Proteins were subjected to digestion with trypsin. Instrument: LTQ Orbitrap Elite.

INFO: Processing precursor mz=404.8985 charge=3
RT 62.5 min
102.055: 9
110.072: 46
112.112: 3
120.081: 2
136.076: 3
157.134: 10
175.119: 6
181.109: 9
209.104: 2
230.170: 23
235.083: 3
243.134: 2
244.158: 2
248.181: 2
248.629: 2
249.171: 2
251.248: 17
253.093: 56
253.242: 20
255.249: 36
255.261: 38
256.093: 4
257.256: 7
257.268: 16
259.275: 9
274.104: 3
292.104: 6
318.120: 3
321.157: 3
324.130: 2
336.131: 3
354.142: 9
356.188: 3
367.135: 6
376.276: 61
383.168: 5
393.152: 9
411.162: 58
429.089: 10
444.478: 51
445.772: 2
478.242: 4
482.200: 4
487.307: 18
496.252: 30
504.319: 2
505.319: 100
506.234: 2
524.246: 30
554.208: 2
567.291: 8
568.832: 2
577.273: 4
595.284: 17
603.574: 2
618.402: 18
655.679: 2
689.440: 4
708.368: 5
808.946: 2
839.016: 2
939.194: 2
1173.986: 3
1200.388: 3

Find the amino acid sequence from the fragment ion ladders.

With a charge of 3+, the precursor at m/z 404.8985 amounts to 1211.674 Da as a neutral molecule.

y ladder (C-terminus first), start = water + proton (19.018):
y1 376.276: +357.258 = K(+229.16)
y2 505.319: +129.043 = E
y3 618.402: +113.083 = L/I
y4 689.440: +71.038 = A
Final y -> MH+: 523.24 = a gap (residues unknown)

b series, N-terminal end first, starting from the mass of a proton (1.007):
b2 253.093: +252.086 = a gap consistent with D + H
b3 354.142: +101.049 = T
b4 411.162: +57.020 = G
b5 524.246: +113.084 = L/I
b6 595.284: +71.038 = A
b7 708.368: +113.084 = L/I
Between the last b ion and the whole peptide (MH+ - H2O): 486.30 = a gap consistent with E + K(+229.16)

Sequence with mass gaps: {252.086}TGLALEK[TMT6plex]. Mass does not tell L from I, so L stands for either.

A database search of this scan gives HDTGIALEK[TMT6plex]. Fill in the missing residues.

Gap 252.086 -> HD (252.086)
Peptide mass: 1211.671 Da (calculated).

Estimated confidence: secure
Explained peaks:
| m/z | ion |
|---|---|
| 505.319 | y2 |
| 376.276 | y1 |
| 411.162 | b4 |
| 253.093 | b2 |
| 110.072 | H immonium |
| 524.246 | b5 |
| 496.252 | a5 |
| 230.170 | whole tag |
| 487.307 | y2-H2O |
| 618.402 | y3 |
| 595.284 | b6 |
| 354.142 | b3 |
| 393.152 | b4-H2O |
| 102.055 | E immonium |
| 567.291 | a6 |
| 708.368 | b7 |
| 383.168 | a4 |
| 689.440 | y4 |
| 577.273 | b6-H2O |
| 256.093 | internal-DTG-H2O |
| 235.083 | b2-H2O |
| 274.104 | internal-DTG |
| 336.131 | b3-H2O |
| 506.234 | b5-H2O |
| 244.158 | y2-H2O 2+ |
| 243.134 | internal-LE |